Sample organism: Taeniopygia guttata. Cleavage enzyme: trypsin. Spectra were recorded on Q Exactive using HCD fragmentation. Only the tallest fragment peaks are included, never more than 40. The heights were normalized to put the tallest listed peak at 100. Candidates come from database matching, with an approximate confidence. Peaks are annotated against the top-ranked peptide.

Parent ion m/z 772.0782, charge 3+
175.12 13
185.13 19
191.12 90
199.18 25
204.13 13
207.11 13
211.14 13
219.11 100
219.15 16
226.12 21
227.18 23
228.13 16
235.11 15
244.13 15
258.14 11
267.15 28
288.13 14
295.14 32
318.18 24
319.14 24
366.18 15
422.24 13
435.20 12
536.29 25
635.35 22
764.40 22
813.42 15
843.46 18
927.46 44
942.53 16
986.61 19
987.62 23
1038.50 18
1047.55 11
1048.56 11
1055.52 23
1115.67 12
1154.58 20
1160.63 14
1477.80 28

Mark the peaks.
422.24 y3, 536.29 y4, 635.35 y5, 764.40 y6, 927.46 y7, 1055.52 y8, 1154.58 y9, 1477.80 y12, 1048.56 y17^2, 219.11 b2, 318.18 b3, 1047.55 b9, 1160.63 b10, 258.14 y2-NH3, 1038.50 y8-NH3, 191.12 a2, 199.18 internal-LI-CO, 211.14 internal-PL, 227.18 internal-LI, 228.13 internal-VQ, 244.13 internal-DK

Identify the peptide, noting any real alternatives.
AFVFEDKPLIVQYEVNFQK
Confidence in the match: 99%

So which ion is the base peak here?
The peak at m/z 219.11 is b2: the first 2 residues (AF), charge 1+.

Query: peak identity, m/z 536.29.
Peak m/z 536.29 -> y4: the last 4 residues (NFQK), charge 1+.

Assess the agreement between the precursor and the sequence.
Using the theoretical m/z of 772.0754, one obtains an error of +3.6 ppm.

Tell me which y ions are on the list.
y3, y4, y5, y6, y7, y8, y9, y12 and y17.